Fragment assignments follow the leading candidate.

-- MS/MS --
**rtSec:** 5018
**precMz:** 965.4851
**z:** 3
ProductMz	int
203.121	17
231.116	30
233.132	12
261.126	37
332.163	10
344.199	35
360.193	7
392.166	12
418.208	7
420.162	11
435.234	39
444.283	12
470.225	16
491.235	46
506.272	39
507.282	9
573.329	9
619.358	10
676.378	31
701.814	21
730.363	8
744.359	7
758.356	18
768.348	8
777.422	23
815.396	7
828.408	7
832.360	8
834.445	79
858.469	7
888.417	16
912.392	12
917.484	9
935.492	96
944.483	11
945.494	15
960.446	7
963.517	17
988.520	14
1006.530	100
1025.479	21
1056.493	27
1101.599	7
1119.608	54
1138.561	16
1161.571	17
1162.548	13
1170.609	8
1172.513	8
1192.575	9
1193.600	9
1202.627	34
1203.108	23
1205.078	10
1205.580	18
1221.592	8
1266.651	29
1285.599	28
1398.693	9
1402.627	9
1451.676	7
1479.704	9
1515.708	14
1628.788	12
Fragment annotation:
435.234,y3
506.272,y4
619.358,y5
676.378,y6
777.422,y7
834.445,y8
935.492,y9
1006.530,y10
1119.608,y11
1266.651,y12
231.116,b2
344.199,b3
491.235,b4
832.360,b7
960.446,b8
1402.627,b12
701.814,b12 2+
1515.708,b13
758.356,b13 2+
1628.788,b14
888.417,b15 2+
418.208,y3-NH3
917.484,y9-H2O
988.520,y10-H2O
1101.599,y11-H2O
1193.600,y22-H2O 2+
1221.592,b23-H2O 2+
203.121,a2
233.132,int LM(+15.99)-CO
261.126,int LM(+15.99)
332.163,int M(+15.99)IA
392.166,int MLM(+15.99)
470.225,int PEDK
Suggested sequence: VMLM(+15.99)PEDKPETDLIM(+15.99)IATGTGIAPYR [confident]
Chemical formula: C126H208N30O41S3 | Precursor error: +2.0 ppm | Intensity explained: 68% | Cleavages seen: 17 of 25 | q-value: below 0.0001 | Source protein: ferredoxin--NADP(+) reductase (Esi_0112_0005, D8LCX8) | Location: 224-249 | Organism: Ectocarpus siliculosus | Residues whose order the peaks leave open: V1-M2, P5-D7, P9-D12, P24-R26

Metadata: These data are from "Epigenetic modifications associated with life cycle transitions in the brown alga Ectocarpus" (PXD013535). The sample was taken from Ectocarpus siliculosus. The study surveys histone post-translational modifications in the brown alga Ectocarpus by mass spectrometry of gel-purified histones. It combines this census with ChIP-seq and RNA-seq of sporophyte and gametophyte generations to relate histone marks to generation-biased gene expression. The deposited runs are identification runs. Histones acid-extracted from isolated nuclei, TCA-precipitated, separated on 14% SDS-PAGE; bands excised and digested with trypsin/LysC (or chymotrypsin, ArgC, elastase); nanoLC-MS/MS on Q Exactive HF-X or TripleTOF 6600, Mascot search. Sample details: strain: Ec32; material: histones from isolated nuclei; extract: acid-extracted histones, SDS-PAGE gel band, protease digest. The digest was prepared with trypsin. The instrument in this experiment was Q Exactive HF-X; ions were fragmented by HCD.